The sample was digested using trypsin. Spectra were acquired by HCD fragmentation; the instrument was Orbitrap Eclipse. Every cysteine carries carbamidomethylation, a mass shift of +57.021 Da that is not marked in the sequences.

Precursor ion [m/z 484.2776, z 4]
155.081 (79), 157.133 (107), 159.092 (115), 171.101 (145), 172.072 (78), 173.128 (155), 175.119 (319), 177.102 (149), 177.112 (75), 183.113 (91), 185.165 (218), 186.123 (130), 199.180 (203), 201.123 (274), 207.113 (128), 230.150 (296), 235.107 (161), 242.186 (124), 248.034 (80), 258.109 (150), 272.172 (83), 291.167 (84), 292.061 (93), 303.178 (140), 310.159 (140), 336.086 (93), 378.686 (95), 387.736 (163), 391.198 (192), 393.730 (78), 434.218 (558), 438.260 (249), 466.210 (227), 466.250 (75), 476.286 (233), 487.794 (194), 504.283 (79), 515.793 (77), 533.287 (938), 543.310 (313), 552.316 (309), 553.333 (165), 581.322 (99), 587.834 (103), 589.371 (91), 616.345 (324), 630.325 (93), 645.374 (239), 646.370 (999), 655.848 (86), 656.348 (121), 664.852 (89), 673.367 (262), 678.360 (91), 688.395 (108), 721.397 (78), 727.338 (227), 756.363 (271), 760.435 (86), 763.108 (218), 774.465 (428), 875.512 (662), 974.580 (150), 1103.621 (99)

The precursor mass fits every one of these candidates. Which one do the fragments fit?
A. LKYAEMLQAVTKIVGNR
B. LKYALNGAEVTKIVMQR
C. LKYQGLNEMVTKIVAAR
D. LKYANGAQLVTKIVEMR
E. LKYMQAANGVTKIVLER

Option B, LKYALNGAEVTKIVMQR. Matched b and y ion counts: 3 for A, 20 for B, 3 for C, 3 for D and 2 for E.

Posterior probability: 0.99
Peak annotations: 172.072 is int. NG, 173.128 is int. VT-CO, 175.119 is y1, 183.113 is int. VT-H2O, 201.123 is int. VT, 207.113 is int. YA-CO, 230.150 is int. TK, 235.107 is int. YA, 242.186 is b2, 258.109 is int. GAE, 303.178 is y2, 387.736 is y6++, 434.218 is y3, 438.260 is y7++, 476.286 is b4, 487.794 is y8++, 533.287 is y4, 543.310 is y9-H2O++, 552.316 is y9++, 587.834 is y10++, 589.371 is b5, 616.345 is y11++, 646.370 is y5, 664.852 is y12-NH3++, 673.367 is y12++, 721.397 is y13-NH3++, 760.435 is b7, 774.465 is y6, 875.512 is y7, 974.580 is y8, 1103.621 is y9